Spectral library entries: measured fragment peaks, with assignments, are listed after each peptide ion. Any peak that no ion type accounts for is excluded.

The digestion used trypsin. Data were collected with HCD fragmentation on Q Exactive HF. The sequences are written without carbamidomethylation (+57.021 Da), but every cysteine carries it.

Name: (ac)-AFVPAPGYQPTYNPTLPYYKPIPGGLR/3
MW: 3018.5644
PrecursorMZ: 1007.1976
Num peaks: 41
120.081 100 F immonium
136.076 12 Y immonium
141.102 5 int(PA-28)
155.081 6 int(PG)
169.097 6 int(PA)
175.119 4 y1
233.128 3 a2
261.123 59 b2
292.166 3 int(YK)
318.144 8 int(PGY)
323.171 2 int(PAPG)
332.197 7 a3
360.192 16 b3
424.187 3 int(PYY)
446.203 22 int(PGYQ)
457.245 3 b4
476.213 5 int(PTYN)
486.235 4 int(PAPGY)
499.299 12 y5
552.281 3 int(PYYK)
614.293 11 int(PAPGYQ)
630.858 8 y11^2
644.301 2 int(PGYQPT)
709.435 32 y7
786.456 5 y14^2
837.533 7 y8
1000.595 5 y9
1015.547 2 y18-17^2
1024.057 19 y18^2
1079.576 6 y19-17^2
1088.090 2 y19^2
1163.649 2 y10
1238.151 3 y22-17^2
1246.656 16 y22^2
1247.157 28 y22^2 isotope
1260.708 42 y11
1330.700 13 y24^2
1373.789 4 y12
1571.895 18 y14
1685.945 6 y15
2047.116 8 y18
Reliability: 0.99

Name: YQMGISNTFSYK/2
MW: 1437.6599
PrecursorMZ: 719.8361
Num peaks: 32
120.081 7 F immonium
129.102 16 y1-18
130.086 4 y1-17
136.076 100 Y immonium
143.118 4 int(GI-28)
147.113 8 y1
171.112 2 int(GI)
173.128 1 int(IS-28)
201.123 2 int(IS)
216.096 2 int(NT)
264.134 3 a2
275.102 12 b2-17
292.129 39 b2
302.153 2 int(MGI)
303.129 2 int(SNT)
310.176 5 y2
397.208 8 y3
423.167 2 b3
463.162 2 b4-17
480.187 2 b4
544.276 7 y4
629.299 5 y11-18^2
645.324 6 y5
759.365 5 y6
828.388 2 y7-18
846.399 26 y7
959.484 5 y8
998.490 2 y9-18
1016.503 28 y9
1129.530 3 y10-18
1147.543 44 y10
1258.577 6 y11-17
Reliability: 0.99